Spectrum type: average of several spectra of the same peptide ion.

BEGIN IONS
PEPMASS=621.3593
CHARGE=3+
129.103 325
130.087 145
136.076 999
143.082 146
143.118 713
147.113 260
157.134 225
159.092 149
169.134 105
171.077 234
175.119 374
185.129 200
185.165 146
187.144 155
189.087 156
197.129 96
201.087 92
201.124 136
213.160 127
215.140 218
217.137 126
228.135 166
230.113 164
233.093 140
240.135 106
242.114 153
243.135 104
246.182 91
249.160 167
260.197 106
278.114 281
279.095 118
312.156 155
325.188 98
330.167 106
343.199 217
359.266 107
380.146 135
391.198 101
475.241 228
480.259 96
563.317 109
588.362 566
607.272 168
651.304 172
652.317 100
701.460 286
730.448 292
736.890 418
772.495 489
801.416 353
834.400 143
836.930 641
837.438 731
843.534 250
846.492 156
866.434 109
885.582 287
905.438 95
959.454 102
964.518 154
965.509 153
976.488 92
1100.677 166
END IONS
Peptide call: GIYDTLVEKLGAAVATLK, fairly confident
Modifications: none
Chemical formula: C85H144N20O26
Bonds covered: 6 of 17
From protein: Gamma-aminobutyraldehyde dehydrogenase (patD, P77674)
Location: 291-308
Species: Escherichia coli
Order not shown by the fragments: G1-I2, Y3-V7, E8-K9, G11-T16
Labelled peaks: 129.10 is y(1)-H2O, 130.09 is y(1)-NH3, 136.08 is imm Y, 143.12 is a(2), 147.11 is y(1), 260.20 is y(2), 312.16 is internal DTL-H2O, 330.17 is internal DTL, 343.20 is internal AVAT, 380.15 is internal YDT, 730.45 is y(8), 843.53 is y(9), 846.49 is y(16)^2+, 1100.68 is y(11)

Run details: The sample originates from Escherichia coli. The fragmentation method was HCD.